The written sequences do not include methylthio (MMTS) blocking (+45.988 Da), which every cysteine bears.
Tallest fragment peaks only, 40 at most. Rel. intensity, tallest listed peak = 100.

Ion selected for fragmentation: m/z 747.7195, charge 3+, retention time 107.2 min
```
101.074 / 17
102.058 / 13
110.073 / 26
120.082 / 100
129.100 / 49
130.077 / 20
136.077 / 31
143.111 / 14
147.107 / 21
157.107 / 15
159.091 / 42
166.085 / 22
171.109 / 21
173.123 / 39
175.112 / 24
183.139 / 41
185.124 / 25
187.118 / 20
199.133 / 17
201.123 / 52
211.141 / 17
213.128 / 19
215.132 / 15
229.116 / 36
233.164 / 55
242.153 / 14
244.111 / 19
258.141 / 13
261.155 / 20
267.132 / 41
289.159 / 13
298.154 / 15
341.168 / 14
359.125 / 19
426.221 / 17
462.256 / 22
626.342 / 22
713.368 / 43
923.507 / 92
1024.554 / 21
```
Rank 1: LFDDQLGLDSLTPISSIHNR - 0.90
Modified residues: none; Chemical formula: C98H157N27O33; Monoisotopic mass: 2240.1437 Da; Error: -3.1 ppm; Share of listed intensity explained: 37%; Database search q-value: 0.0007; Order taken from the database: L1-L11, P13-I14, S16-I17, N19-R20
Labelled peaks: 289.159 [y2] | 426.221 [y3] | 626.342 [y5] | 713.368 [y6] | 923.507 [y8] | 462.256 [y8²⁺] | 1024.554 [y9] | 157.107 [y1-H2O] | 233.164 [a2] | 110.073 [H immonium] | 120.082 [F immonium]

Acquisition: Sample source (organism): Solanum tuberosum. Sample details: material: tuber tissue. The peptides result from digestion with trypsin. For these measurements the instrument was Q Exactive.